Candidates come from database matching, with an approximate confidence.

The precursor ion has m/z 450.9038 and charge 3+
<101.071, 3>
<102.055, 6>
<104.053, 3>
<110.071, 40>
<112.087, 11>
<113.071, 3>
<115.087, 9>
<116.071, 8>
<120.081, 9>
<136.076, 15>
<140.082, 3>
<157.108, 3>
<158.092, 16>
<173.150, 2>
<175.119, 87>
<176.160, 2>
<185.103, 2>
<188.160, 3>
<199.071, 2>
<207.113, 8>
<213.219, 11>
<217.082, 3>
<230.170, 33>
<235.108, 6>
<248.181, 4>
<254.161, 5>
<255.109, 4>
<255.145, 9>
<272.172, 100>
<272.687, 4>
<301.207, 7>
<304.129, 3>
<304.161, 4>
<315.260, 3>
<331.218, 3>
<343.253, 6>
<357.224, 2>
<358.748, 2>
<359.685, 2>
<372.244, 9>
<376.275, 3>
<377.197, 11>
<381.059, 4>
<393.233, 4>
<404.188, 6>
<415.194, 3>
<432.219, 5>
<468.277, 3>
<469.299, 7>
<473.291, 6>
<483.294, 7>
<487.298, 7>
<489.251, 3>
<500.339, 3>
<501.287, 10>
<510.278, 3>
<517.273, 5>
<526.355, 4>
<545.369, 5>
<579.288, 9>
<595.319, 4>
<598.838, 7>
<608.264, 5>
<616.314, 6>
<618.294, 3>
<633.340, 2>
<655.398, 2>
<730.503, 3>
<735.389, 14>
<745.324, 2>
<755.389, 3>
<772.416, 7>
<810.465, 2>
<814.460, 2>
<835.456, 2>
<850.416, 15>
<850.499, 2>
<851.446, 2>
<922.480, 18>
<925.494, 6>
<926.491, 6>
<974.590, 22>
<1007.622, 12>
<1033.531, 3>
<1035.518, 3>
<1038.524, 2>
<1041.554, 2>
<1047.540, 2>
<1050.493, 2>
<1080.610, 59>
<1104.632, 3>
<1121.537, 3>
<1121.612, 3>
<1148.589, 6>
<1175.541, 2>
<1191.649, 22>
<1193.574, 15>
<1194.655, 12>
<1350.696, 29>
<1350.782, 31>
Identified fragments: immonium Q (101.071) | immonium E (102.055) | immonium R-NH3 (112.087) | immonium F (120.081) | y1-H2O (157.108) | y1-NH3 (158.092) | y1 (175.119) | whole tag (230.170) | b1 (301.207) | y2 (304.161) | y5-NH3 2+ (359.685) | b2 (372.244) | y3-NH3 (415.194) | y3 (432.219) | a3 (473.291) | b3 (501.287) | y4 (579.288) | b4 (616.314) | y5 (735.389) | b5-NH3 (755.389) | b5 (772.416) | y6 (850.416) | b7 (1047.540) | y8 (1050.493) | precursor (1350.696)
Peptide: (tmt)-AAEDRFQER [99%]
Chemical formula: C54[13C]4H92N17[15N]O19 | Mass error: +0.4 ppm | Bonds covered: 8 of 8 | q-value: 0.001 | Stretches of unproven order: none

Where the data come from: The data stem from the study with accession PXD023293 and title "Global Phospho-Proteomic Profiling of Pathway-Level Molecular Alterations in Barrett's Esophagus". Sample: Homo sapiens. Recorded for this sample: material: esophageal biopsy; multiplexed: Barrett's esophagus, paired adjacent normal and non-Barrett's control biopsies. Proteins were digested with trypsin. MS instrument: Q Exactive HF-X. Note that fragments of known charge are reported as if singly charged.